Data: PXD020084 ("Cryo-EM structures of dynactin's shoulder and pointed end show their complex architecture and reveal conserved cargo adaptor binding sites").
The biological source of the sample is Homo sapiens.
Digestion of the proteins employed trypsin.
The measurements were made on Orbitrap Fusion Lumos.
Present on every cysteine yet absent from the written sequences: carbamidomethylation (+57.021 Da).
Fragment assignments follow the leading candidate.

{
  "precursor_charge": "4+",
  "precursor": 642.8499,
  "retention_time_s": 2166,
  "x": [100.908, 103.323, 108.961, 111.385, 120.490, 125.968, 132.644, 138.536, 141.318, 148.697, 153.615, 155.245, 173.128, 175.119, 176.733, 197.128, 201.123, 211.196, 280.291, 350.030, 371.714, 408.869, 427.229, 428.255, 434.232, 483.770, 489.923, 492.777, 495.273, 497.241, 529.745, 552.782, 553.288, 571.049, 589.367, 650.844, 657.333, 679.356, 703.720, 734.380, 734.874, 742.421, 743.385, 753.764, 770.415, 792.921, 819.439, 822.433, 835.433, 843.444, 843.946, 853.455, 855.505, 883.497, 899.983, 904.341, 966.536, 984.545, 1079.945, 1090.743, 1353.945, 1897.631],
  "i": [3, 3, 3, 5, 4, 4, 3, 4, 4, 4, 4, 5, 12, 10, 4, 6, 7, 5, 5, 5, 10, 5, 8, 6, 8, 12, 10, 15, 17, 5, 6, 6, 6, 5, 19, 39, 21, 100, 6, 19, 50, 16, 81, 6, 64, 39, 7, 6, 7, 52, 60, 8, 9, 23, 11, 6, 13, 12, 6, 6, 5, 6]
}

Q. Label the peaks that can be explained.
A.
m/z 175.12: y1
m/z 589.37: y5
m/z 495.27: y8(2+)
m/z 552.78: y9(2+)
m/z 650.84: y11(2+)
m/z 434.23: y11(3+)
m/z 679.36: y12(2+)
m/z 743.39: y13(2+)
m/z 792.92: y14(2+)
m/z 843.44: y15(2+)
m/z 899.98: y16(2+)
m/z 657.33: b6
m/z 770.42: b7
m/z 883.50: b8
m/z 984.55: b9
m/z 492.78: b9(2+)
m/z 734.38: y13-H2O(2+)
m/z 734.87: y13-NH3(2+)
m/z 966.54: b9-H2O
m/z 483.77: b9-H2O(2+)
m/z 201.12: a2
m/z 742.42: a7
m/z 855.51: a8
m/z 197.13: internal PV
m/z 553.29: y9(2+)+i
m/z 843.95: y15(2+)+i

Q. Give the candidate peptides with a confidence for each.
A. LDRNTGLITVQGPVDREDLSTLR [firm, 99%]

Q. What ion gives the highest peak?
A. The annotation at m/z 679.356 is y12(2+), which stands for the last 12 residues (GPVDREDLSTLR), charge 2+.

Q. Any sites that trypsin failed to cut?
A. 2 found, after R3 and R16.

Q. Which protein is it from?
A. Protocadherin-1 (PCDH1, Q08174), residues 332 to 354.

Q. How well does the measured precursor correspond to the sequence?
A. Since the calculated m/z is 642.8490, the error works out to +1.5 ppm.